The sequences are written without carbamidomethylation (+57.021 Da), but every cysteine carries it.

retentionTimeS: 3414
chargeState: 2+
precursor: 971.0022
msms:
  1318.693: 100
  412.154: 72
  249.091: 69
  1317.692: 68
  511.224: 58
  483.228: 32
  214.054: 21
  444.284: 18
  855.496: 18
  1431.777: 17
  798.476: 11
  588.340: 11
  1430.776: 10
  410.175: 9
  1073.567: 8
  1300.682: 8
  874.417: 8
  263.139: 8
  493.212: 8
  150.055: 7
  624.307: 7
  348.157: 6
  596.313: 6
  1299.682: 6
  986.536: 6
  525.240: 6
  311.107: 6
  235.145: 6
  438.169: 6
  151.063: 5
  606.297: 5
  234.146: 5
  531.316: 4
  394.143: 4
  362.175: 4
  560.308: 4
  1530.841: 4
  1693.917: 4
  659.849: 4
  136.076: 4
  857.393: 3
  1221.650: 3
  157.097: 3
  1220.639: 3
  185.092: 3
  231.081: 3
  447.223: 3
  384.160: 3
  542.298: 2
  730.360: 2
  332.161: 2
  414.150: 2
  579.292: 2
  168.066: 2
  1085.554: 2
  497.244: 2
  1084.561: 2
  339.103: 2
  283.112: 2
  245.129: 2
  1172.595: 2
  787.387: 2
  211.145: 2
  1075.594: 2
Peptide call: TM[+15.9949]YVIPFSMGPLGSPLSK (99%)
Modifications: oxidation on M2
Molecular formula: C89H141N19O25S2
Calculated monoisotopic mass: 1939.9787 Da
Precursor mass error: +5.7 ppm
Explained intensity: 86%
Backbone bonds with an ion: 13 of 17
Organism: Homo sapiens
Measured neutral mass: 1939.990 Da
Peak labels: y2 (234.146), y4 (444.284), y5 (531.316), y6 (588.340), y8 (798.476), y9 (855.496), y10 (986.536), y11 (1073.567), y12 (1220.639), y13 (1317.692), y14 (1430.776), b2 (249.091), b3 (412.154), b4 (511.224), b5 (624.307), y13-H2O (1299.682), b2-CH4SO (185.092), b2-H2O (231.081), b3-CH4SO (348.157), b3-H2O (394.143), b4-CH4SO (447.223), b4-H2O (493.212), b5-CH4SO (560.308), b5-H2O (606.297), a3 (384.160), a4 (483.228), a5 (596.313), internal-IP (211.145), internal-YV-CO (235.145), internal-PF (245.129), internal-YV (263.139), internal-M[+15.9949]Y-CO (283.112), internal-M[+15.9949]Y (311.107), internal-PFS (332.161), internal-M[+15.9949]YV (410.175), immonium Y (136.076), y12 iso1 (1221.650), y13-H2O iso1 (1300.682), y13 iso1 (1318.693), y14 iso1 (1431.777)

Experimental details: Organism(s): Homo sapiens. Protein cleavage by trypsin. The measurements used Q Exactive as the mass spectrometer and HCD for fragmentation.